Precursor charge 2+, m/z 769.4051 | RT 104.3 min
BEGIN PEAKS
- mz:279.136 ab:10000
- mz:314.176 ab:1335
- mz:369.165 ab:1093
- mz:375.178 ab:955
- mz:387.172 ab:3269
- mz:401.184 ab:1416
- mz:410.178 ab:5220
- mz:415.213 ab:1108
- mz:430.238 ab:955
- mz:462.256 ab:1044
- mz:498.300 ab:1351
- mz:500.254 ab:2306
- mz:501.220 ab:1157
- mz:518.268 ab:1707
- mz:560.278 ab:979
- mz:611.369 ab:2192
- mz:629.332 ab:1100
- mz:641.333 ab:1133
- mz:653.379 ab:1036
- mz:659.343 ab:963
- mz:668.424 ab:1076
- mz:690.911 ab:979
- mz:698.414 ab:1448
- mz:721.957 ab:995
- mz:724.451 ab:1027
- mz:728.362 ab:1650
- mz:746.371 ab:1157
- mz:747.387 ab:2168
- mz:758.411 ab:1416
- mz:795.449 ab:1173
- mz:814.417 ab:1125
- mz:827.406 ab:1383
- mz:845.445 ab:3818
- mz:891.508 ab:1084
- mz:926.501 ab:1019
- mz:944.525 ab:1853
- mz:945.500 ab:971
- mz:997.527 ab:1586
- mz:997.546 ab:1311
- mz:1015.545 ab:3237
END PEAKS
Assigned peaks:
m/z 279.136: y2 +PY
m/z 410.178: y3 +M
m/z 518.268: b5
m/z 746.371: b7 +ID
m/z 845.445: b8 +V
m/z 944.525: b9 +V
m/z 1015.545: b10 +A
m/z 387.172: b4-18
m/z 500.254: b5-18
m/z 728.362: b7-18
m/z 926.501: b9-18
m/z 997.546: b10-18
Sequence: SVMSIIDVVAIMPY
Conf.: 0.99
Close rivals: n/a
PTMs: none
Elemental formula: C70H116N14O20S2
Precursor error: +1.6 ppm
Observed mass: 1536.796 Da
Peptide ends: one end was not made by the enzyme
Residues the ladder does not order: S1-I5, I6-D7, P13-Y14

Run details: Organism of origin: Homo sapiens. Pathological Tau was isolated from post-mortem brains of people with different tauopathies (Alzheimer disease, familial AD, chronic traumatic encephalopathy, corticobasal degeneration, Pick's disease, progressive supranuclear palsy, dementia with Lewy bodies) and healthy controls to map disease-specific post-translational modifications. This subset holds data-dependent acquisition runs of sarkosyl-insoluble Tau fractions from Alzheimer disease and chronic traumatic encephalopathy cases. The sample: material: cerebral cortex; clinical group: chronic traumatic encephalopathy; extract: sarkosyl-insoluble fraction. Digestion of the proteins employed trypsin. Source instrument: timsTOF Pro.